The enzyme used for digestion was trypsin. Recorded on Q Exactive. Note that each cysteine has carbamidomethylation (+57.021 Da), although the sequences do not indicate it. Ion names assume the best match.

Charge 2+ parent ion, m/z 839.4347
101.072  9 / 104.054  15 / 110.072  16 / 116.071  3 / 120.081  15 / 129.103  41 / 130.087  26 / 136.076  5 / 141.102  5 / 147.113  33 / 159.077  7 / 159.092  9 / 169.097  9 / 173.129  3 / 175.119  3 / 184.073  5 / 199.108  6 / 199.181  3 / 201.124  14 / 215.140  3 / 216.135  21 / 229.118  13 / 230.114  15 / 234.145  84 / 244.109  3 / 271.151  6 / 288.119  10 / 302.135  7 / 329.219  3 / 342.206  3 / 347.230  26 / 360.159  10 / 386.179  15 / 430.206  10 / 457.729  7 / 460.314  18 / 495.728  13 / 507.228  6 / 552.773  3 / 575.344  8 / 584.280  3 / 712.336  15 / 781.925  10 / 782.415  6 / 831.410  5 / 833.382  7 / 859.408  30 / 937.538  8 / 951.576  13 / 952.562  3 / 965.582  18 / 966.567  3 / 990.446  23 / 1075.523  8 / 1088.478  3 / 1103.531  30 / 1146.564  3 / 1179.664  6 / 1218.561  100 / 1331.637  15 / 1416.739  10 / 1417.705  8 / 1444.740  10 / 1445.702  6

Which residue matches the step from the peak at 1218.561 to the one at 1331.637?
Between the peaks lies a gap of 113.076, matching leucine or isoleucine (L/I), for which the residue mass is 113.084.

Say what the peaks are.
1218.561 b10; 234.145 y2; 129.103 y1-H2O; 147.113 y1; 859.408 b7; 1103.531 b9; 347.230 y3; 130.087 y1-NH3; 990.446 b8; 216.135 y2-H2O; 460.314 y4; 386.179 b3; 712.336 b6; 230.114 TQ internal; 1331.637 b11; 120.081 imm F; 104.054 imm M; 201.124 LS internal; 495.728 b8 2+; 229.118 ID internal; 781.925 y13 2+; 430.206 b7 2+; 360.159 MID internal; 1416.739 a12; 1444.740 b12; 101.072 imm Q; 575.344 y5; 507.228 FMID internal; 271.151 NR internal; 199.108 PT internal; 831.410 a7; 329.219 y3-H2O; 173.129 LS-CO internal; 342.206 IDI internal; 584.280 b5

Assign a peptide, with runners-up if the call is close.
DNRPTQFMIDILSK
Conf.: 99%

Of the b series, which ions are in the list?
b3, b5, b6, b7, b8, b9, b10, b11 and b12.

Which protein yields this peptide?
Carbamoyl phosphate synthase arginine-specific small chain (arg-2, P22572), residues 426 to 439.

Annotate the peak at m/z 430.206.
At m/z 430.206: b7 2+, corresponding to the first 7 residues (DNRPTQF), charge 2+.